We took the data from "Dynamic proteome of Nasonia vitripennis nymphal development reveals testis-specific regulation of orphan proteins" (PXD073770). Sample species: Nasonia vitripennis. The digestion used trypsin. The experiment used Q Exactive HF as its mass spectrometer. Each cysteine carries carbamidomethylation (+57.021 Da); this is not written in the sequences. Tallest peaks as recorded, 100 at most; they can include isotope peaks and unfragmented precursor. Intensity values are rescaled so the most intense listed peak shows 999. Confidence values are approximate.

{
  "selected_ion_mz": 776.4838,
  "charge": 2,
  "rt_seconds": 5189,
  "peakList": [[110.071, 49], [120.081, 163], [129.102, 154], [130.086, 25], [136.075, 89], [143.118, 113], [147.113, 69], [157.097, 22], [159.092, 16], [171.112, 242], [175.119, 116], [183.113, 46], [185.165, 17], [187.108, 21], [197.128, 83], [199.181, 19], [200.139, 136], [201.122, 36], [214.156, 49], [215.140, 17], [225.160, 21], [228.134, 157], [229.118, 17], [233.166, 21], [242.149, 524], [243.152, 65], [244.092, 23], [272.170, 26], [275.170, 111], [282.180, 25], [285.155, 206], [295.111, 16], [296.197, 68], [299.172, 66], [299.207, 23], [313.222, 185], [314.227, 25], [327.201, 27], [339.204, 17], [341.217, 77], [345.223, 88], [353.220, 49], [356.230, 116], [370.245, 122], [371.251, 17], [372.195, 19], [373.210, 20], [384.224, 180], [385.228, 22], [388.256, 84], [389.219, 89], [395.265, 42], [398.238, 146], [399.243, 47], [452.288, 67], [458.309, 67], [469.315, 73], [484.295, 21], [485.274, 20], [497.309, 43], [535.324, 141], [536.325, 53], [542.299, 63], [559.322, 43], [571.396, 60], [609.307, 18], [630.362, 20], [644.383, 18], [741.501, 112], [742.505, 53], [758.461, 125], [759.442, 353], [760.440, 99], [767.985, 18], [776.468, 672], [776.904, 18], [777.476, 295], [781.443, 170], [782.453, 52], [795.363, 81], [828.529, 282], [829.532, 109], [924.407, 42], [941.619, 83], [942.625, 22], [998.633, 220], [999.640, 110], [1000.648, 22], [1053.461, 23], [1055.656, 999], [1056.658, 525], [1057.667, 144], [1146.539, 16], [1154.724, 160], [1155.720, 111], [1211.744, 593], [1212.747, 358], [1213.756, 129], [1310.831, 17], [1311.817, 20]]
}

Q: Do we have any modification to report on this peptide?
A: No, none to report.

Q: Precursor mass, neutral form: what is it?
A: With 1.00728 as the proton mass, (m/z − 1.00728) × 2 = 1550.953 Da.

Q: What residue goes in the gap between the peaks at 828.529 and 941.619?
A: Observed 113.090, residue mass 113.084, matched to leucine or isoleucine (L/I).

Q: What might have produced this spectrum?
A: IGAVGVGGLSGLILGLR
Probability: 99%

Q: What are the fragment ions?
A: 175.12 [y1], 345.22 [y3], 458.31 [y4], 571.40 [y5], 741.50 [y7], 828.53 [y8], 941.62 [y9], 998.63 [y10], 1055.66 [y11], 1154.72 [y12], 1211.74 [y13], 171.11 [b2], 242.15 [b3], 341.22 [b4], 398.24 [b5], 497.31 [b6], 143.12 [a2], 214.16 [a3], 313.22 [a4], 370.25 [a5], 469.32 [a6], 129.10 [VG-CO internal], 157.10 [VG internal], 183.11 [LS-H2O internal], 201.12 [LS internal], 228.13 [GAV internal], 285.16 [GAVG internal], 327.20 [AVGV internal], 243.15 [b3 iso1], 314.23 [a4 iso1], 371.25 [a5 iso1], 399.24 [b5 iso1], 742.51 [y7 iso1], 829.53 [y8 iso1], 942.63 [y9 iso1], 999.64 [y10 iso1], 1000.65 [y10 iso2], 1056.66 [y11 iso1], 1057.67 [y11 iso2], 1155.72 [y12 iso1], 1212.75 [y13 iso1], 1213.76 [y13 iso2]